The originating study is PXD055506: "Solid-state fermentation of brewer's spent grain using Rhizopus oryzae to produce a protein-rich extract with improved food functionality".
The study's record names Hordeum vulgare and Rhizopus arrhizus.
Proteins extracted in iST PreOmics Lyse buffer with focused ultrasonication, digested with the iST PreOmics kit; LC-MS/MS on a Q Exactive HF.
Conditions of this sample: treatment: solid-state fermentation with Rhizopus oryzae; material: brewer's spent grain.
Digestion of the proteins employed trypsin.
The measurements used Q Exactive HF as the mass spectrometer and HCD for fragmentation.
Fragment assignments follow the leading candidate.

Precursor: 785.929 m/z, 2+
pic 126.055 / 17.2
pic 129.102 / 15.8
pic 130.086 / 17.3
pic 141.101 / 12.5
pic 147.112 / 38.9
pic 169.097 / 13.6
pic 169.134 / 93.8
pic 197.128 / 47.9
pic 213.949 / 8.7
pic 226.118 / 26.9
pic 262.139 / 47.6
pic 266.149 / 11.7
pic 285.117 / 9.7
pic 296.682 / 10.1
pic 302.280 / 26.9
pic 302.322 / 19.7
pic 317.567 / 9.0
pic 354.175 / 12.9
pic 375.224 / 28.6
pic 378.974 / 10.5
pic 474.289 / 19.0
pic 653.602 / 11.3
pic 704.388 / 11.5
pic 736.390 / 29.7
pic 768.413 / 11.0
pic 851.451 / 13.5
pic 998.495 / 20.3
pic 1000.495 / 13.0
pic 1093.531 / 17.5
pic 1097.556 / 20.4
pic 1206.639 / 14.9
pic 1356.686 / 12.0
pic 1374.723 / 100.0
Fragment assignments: 147.112 y1 | 262.139 y2 | 375.224 y3 | 474.289 y4 | 704.388 y6 | 851.451 y7 | 1206.639 y10 | 1374.723 y12 | 736.390 y13++ | 197.128 b2 | 1097.556 b10 | 129.102 y1-H2O | 130.086 y1-NH3 | 169.134 a2 | 141.101 internal-PA-CO | 169.097 internal-PA | 266.149 internal-PPA
Rank 1: VPPALNQFTEVLDK (confident, 99%)
Theoretical neutral mass: 1569.8403 Da
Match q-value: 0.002